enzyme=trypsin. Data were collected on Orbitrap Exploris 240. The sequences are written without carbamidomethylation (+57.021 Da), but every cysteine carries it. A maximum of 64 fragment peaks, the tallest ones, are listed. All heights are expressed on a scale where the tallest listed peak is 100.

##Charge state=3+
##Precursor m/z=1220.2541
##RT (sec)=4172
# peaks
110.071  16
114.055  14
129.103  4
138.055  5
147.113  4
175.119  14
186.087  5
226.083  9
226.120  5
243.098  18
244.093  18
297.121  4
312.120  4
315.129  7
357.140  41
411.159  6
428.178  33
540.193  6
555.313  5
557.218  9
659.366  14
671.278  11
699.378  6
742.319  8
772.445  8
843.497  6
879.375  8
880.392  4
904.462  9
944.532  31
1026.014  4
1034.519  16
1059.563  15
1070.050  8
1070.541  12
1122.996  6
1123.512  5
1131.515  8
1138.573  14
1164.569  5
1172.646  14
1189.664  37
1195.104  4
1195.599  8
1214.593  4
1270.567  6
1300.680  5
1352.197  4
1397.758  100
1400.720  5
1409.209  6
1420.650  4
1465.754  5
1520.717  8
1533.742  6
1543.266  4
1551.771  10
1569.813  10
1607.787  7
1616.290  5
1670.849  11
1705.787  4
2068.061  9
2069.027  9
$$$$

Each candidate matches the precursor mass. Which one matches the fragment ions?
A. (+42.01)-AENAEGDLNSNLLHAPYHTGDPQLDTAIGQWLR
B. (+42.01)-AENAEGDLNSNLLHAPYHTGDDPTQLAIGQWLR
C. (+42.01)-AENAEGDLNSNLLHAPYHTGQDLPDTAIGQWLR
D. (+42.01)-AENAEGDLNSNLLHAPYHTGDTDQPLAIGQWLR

Select A ((+42.01)-AENAEGDLNSNLLHAPYHTGDPQLDTAIGQWLR). Ion matches (b and y): 31 for A, 27 for B, 26 for C and 27 for D.

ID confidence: almost certain
Ions assigned: imm H 110.071, b1 114.055, y1 175.119, int NA 186.087, int EN-H2O 226.083, int PQ 226.120, b2 243.098, int EN 244.093, int ENA-H2O 297.121, int ENA 315.129, b3 357.140, b4 428.178, b5-NH3 540.193, b5 557.218, y5 659.366, int PYHTGD 671.278, y12 2+ 699.378, y6 772.445, y7 843.497, y16 2+ 904.462, y8 944.532, y18-NH3 2+ 1026.014, y18 2+ 1034.519, y9 1059.563, y19 2+ 1070.050, b21-NH3 2+ 1122.996, b21 2+ 1131.515, y20 2+ 1138.573, y10 1172.646, y21 2+ 1195.104, y21 2+ iso1 1195.599, parent-NH3 3+ 1214.593, b12 1270.567, y11 1300.680, y24 2+ 1352.197, y12 1397.758, y25-NH3 2+ 1400.720, y25 2+ 1409.209, y26 2+ 1465.754, b14 1520.717, y28-NH3 2+ 1543.266, y28 2+ 1551.771, y14 1569.813, y29-NH3 2+ 1607.787, y29 2+ 1616.290, y15 1670.849, y18 2068.061